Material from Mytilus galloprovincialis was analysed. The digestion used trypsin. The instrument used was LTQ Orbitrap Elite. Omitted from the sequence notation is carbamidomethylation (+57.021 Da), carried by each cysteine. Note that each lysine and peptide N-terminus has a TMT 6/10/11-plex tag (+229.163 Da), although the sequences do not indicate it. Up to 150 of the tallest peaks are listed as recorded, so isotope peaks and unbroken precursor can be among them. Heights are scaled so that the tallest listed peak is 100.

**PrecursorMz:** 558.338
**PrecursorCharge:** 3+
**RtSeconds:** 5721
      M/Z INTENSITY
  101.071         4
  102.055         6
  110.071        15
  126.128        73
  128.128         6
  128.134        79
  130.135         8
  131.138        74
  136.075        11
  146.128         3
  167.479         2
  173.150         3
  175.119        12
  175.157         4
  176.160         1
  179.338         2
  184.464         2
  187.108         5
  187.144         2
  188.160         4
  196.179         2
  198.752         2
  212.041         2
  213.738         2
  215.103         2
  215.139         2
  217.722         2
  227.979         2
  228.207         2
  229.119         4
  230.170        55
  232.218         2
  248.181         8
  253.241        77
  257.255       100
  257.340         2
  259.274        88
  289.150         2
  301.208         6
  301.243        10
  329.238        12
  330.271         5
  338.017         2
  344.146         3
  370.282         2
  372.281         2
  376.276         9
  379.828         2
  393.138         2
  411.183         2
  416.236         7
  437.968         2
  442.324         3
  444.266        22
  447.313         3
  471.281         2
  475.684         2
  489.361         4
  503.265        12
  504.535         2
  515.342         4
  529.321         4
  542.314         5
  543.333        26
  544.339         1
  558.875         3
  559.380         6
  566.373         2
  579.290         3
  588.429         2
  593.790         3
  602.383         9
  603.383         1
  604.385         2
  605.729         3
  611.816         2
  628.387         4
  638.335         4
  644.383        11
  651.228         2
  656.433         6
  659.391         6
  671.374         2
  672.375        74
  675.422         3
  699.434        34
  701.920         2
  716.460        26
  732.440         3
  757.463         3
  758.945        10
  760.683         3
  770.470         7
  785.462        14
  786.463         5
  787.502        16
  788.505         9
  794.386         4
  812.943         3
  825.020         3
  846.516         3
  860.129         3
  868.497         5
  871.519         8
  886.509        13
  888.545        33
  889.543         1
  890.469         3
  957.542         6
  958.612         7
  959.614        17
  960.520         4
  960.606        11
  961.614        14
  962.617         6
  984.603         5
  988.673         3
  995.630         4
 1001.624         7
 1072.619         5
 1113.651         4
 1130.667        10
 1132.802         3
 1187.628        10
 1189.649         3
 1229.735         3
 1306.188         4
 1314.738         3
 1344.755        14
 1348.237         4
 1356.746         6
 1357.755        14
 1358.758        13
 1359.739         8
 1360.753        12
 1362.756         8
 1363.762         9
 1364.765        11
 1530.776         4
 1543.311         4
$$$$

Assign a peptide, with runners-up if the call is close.
VDVEITAPSKR, near certain

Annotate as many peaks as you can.
128.134: reporter
672.375: b4
131.138: reporter
126.128: reporter
230.170: tag ion
699.434: y4-NH3
888.545: y6
716.460: y4
543.333: b3
444.266: b2
787.502: y5
785.462: b5
1344.755: y10
886.509: b6
329.238: b1
175.119: y1
644.383: a4
1130.667: y8
301.243: a1
602.383: y3-NH3
788.505: y5 iso1
871.519: y6-NH3
130.135: reporter
770.470: y5-NH3
1001.624: y7
102.055: immonium E
301.208: y3-H2O++
957.542: b7
128.128: reporter
984.603: y7-NH3
786.463: b5 iso1
868.497: b6-H2O
1113.651: y8-NH3
515.342: a3
1229.735: y9
344.146: internal-DVE
757.463: a5
544.339: b3 iso1
603.383: y3-NH3 iso1
889.543: y6 iso1

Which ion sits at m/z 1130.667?
m/z 1130.667 is due to y8, that is, the last 8 residues (EITAPSKR), charge 1+.

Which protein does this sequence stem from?
Filamin (MGAL_10B000650, A0A8B6DL75), residues 644 to 654.